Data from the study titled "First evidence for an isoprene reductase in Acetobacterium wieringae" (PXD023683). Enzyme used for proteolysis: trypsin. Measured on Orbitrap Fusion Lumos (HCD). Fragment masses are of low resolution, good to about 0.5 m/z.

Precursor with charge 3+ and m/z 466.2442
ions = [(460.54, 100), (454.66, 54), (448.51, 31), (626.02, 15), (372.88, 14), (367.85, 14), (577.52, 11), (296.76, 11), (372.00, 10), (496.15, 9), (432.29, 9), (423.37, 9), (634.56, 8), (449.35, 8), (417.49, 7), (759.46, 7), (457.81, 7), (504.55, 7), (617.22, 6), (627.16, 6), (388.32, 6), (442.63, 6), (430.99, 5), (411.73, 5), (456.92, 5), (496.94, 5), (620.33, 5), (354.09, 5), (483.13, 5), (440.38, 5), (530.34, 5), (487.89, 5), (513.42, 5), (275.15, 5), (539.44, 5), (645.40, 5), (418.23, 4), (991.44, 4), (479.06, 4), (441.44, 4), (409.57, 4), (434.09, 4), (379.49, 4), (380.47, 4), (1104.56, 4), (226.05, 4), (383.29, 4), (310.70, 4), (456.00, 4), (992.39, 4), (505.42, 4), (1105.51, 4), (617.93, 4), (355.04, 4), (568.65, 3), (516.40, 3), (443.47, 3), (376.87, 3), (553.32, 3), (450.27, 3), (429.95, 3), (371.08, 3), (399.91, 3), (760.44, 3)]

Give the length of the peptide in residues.
A total of 11 residues.

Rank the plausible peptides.
- ENKEHNEQIKK (high)

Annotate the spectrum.
ion	m/z
parent-H2O+++	460.54
y_7++	448.51
b_10++	626.02
b_6-H2O++	367.85
y_9++	577.52
b_3+ or y_6-NH3++	372.00
b_8-H2O++	496.15
b_7-H2O++	432.29
y_10+++	423.37
y_10++	634.56
y_6+	759.46
y_3+	388.32
y_8++	513.42
y_2+	275.15
y_5+	645.40
b_2-H2O+	226.05
y_4+	516.40
b_6++	376.87
y_6+ 13C	760.44

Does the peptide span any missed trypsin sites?
No cut occurred after K3 and K10, so the count is 2.

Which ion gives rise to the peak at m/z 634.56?
Peak at m/z 634.56, assigned y_10++: the last 10 residues (NKEHNEQIKK), charge 2+.

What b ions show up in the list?
b6 and b10.

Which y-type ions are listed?
y2, y3, y4, y5, y6, y7, y8, y9 and y10.